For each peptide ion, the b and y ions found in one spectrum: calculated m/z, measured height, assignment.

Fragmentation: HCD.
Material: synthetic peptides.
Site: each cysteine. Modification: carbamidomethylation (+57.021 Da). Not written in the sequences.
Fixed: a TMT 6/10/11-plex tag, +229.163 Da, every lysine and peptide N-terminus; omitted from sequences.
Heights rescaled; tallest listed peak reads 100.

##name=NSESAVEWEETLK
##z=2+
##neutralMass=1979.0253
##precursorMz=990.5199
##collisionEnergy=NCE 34
|m/z|Int.|label|
|-----|-----|-----|
|344.213|45.0|b1|
|376.276|100.0|y1|
|431.245|29.0|b2|
|489.360|40.0|y2|
|560.288|54.0|b3|
|590.407|54.0|y3|
|647.320|34.0|b4|
|718.357|65.0|b5|
|719.450|39.0|y4|
|817.425|76.0|b6|
|848.493|34.0|y5|
|946.468|88.0|b7|
|1034.572|55.0|y6|
|1132.547|17.0|b8|
|1163.615|44.0|y7|
|1261.590|27.0|b9|
|1262.683|23.0|y8|
|1333.720|13.0|y9|
|1390.632|17.0|b10|
|1420.752|21.0|y10|
|1549.795|6.0|y11|
|1604.764|6.0|b12|
|1636.827|6.0|y12|
END

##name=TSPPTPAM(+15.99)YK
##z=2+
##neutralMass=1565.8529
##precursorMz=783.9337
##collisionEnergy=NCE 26
|m/z|Int.|label|
|-----|-----|-----|
|331.218|42.0|b1|
|376.276|14.0|y1|
|418.250|100.0|b2|
|427.736|1.0|y5++|
|515.303|3.0|b3|
|526.786|2.0|y7++|
|539.339|11.0|y2|
|575.312|68.0|y8++|
|618.828|11.0|y9++|
|686.374|4.0|y3|
|713.403|27.0|b5|
|854.464|29.0|y5|
|881.493|4.0|b7|
|955.512|3.0|y6|
|1028.528|4.0|b8|
|1052.565|11.0|y7|
|1149.618|54.0|y8|
|1191.592|4.0|b9|
|1236.650|18.0|y9|
END

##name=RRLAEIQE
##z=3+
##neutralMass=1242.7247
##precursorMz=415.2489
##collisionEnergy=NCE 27
|m/z|Int.|label|
|-----|-----|-----|
|148.060|27.0|y1|
|271.690|3.0|b2++|
|276.119|2.0|y2|
|328.232|1.0|b3++|
|363.750|4.0|b4++|
|428.272|100.0|b5++|
|484.814|57.0|b6++|
|548.843|63.0|b7++|
END

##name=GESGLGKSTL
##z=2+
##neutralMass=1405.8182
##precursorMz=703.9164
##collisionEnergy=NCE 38
|m/z|Int.|label|
|-----|-----|-----|
|287.192|35.0|b1|
|416.234|94.0|b2|
|503.266|54.0|b3|
|544.329|90.0|b7++|
|560.288|50.0|b4|
|587.845|73.0|b8++|
|638.369|94.0|b9++|
|673.372|71.0|b5|
|677.440|20.0|y4|
|730.393|45.0|b6|
|734.461|100.0|y5|
|847.545|20.0|y6|
|904.567|43.0|y7|
|991.599|63.0|y8|
|1120.641|25.0|y9|
END

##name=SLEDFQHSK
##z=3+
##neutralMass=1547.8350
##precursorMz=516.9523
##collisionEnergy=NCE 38
|m/z|Int.|label|
|-----|-----|-----|
|300.687|30.0|y3++|
|317.202|6.0|b1|
|376.276|33.0|y1|
|430.286|12.0|b2|
|438.250|4.0|y5++|
|463.308|99.0|y2|
|495.764|2.0|y6++|
|543.775|3.0|b7++|
|559.329|16.0|b3|
|587.291|2.0|b8++|
|600.367|44.0|y3|
|674.356|100.0|b4|
|728.425|3.0|y4|
|821.424|23.0|b5|
|949.483|19.0|b6|
END

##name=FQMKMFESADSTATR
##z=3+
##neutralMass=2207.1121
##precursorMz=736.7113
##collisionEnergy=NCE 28
|m/z|Int.|label|
|-----|-----|-----|
|175.119|52.0|y1|
|276.167|4.0|y2|
|347.204|4.0|y3|
|377.239|16.0|b1|
|448.251|6.0|y4|
|497.301|30.0|b4++|
|505.297|20.0|b2|
|535.283|100.0|y5|
|562.822|31.0|b5++|
|636.356|35.0|b6++|
|650.310|9.0|y6|
|700.877|42.0|b7++|
|744.393|18.0|b8++|
|779.912|16.0|b9++|
|786.898|12.0|y12++|
|808.380|34.0|y8|
|837.425|91.0|b10++|
|852.418|13.0|y13++|
|880.941|20.0|b11++|
|916.448|21.0|y14++|
|931.465|16.0|b12++|
|937.422|20.0|y9|
|966.984|12.0|b13++|
|993.596|10.0|b4|
|1017.507|35.0|b14++|
|1084.491|17.0|y10|
|1215.531|15.0|y11|
END

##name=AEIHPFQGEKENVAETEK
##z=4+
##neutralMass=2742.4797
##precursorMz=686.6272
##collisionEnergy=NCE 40
|m/z|Int.|label|
|-----|-----|-----|
|301.207|17.0|b1|
|340.700|20.0|b4++|
|376.276|40.0|y1|
|389.226|6.0|b5++|
|430.250|100.0|b2|
|462.761|5.0|b6++|
|505.318|16.0|y2|
|543.334|90.0|b3|
|606.366|22.0|y3|
|613.665|3.0|b12+++|
|680.393|47.0|b4|
|735.409|18.0|y4|
|753.432|3.0|y9++|
|806.446|25.0|y5|
|846.464|9.0|y11++|
|905.514|6.0|y6|
|910.494|5.0|y12++|
|919.994|3.0|b12++|
|984.028|5.0|y13++|
|1019.557|5.0|y7|
|1032.554|3.0|y14++|
END

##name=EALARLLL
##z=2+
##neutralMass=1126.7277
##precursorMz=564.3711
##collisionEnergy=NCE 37
|m/z|Int.|label|
|-----|-----|-----|
|132.102|9.0|y1|
|245.186|25.0|y2|
|359.213|41.0|b1|
|385.740|100.0|b5++|
|430.250|28.0|b2|
|442.282|27.0|b6++|
|498.824|43.0|b7++|
|514.371|5.0|y4|
|543.334|82.0|b3|
|614.371|36.0|b4|
|769.529|49.0|y7|
END

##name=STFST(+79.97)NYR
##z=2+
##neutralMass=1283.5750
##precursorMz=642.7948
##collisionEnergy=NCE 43
|m/z|Int.|label|
|-----|-----|-----|
|175.119|100.0|y1|
|317.202|28.0|b1|
|338.182|16.0|y2|
|418.250|47.0|b2|
|452.225|15.0|y3|
|565.318|48.0|b3|
|652.350|10.0|b4|
END

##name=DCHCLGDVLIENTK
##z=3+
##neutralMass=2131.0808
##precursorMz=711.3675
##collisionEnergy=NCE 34
|m/z|Int.|label|
|-----|-----|-----|
|321.647|2.0|b3++|
|345.197|2.0|b1|
|376.276|12.0|y1|
|401.662|16.0|b4++|
|458.204|8.0|b5++|
|477.323|7.0|y2|
|486.715|7.0|b6++|
|505.228|2.0|b2|
|544.229|100.0|b7++|
|591.366|15.0|y3|
|593.763|36.0|b8++|
|642.287|7.0|b3|
|650.305|11.0|b9++|
|720.409|23.0|y4|
|802.317|2.0|b4|
|833.493|12.0|y5|
|946.577|5.0|y6|
|1087.450|3.0|b7|
|1186.518|2.0|b8|
END

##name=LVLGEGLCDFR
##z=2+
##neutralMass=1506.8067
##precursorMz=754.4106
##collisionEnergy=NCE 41
|m/z|Int.|label|
|-----|-----|-----|
|175.119|21.0|y1|
|322.187|100.0|y2|
|343.254|43.0|b1|
|437.214|2.0|y3|
|442.323|30.0|b2|
|555.407|12.0|b3|
|597.245|2.0|y4|
|612.428|9.0|b4|
|710.329|1.0|y5|
|741.471|9.0|b5|
|767.350|11.0|y6|
|798.492|17.0|b6|
|896.393|2.0|y7|
|911.576|4.0|b7|
|953.415|8.0|y8|
|1066.499|9.0|y9|
|1165.567|9.0|y10|
|1186.634|6.0|b9|
END

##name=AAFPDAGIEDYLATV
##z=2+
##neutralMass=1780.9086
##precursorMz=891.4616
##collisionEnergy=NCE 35
|m/z|Int.|label|
|-----|-----|-----|
|118.086|1.0|y1|
|219.134|8.0|y2|
|290.171|1.0|y3|
|301.207|6.0|b1|
|372.244|14.0|b2|
|519.313|44.0|b3|
|731.393|32.0|b5|
|802.430|24.0|b6|
|859.451|100.0|b7|
|972.535|18.0|b8|
|1101.578|5.0|b9|
|1216.605|40.0|b10|
|1379.668|8.0|b11|
|1492.752|1.0|b12|
END

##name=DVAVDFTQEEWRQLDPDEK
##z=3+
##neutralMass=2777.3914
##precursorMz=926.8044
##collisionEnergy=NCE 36
|m/z|Int.|label|
|-----|-----|-----|
|345.197|25.9|b1|
|376.276|44.9|y1|
|444.266|12.4|b2|
|505.318|38.2|y2|
|515.303|18.0|b3|
|614.371|12.4|b4|
|620.345|2.2|y3|
|708.378|18.0|y9++|
|717.398|100.0|y4|
|729.398|34.8|b5|
|772.899|4.5|y10++|
|832.425|6.7|y5|
|853.423|6.7|b12++|
|945.509|3.4|y6|
|973.994|5.6|b14++|
|977.514|9.0|b7|
|1025.508|18.0|y14++|
|1031.508|83.2|b15++|
|1073.568|3.4|y7|
|1137.547|14.6|b17++|
|1168.074|4.5|y17++|
|1217.608|4.5|y18++|
|1234.615|6.7|b9|
|1363.658|9.0|b10|
END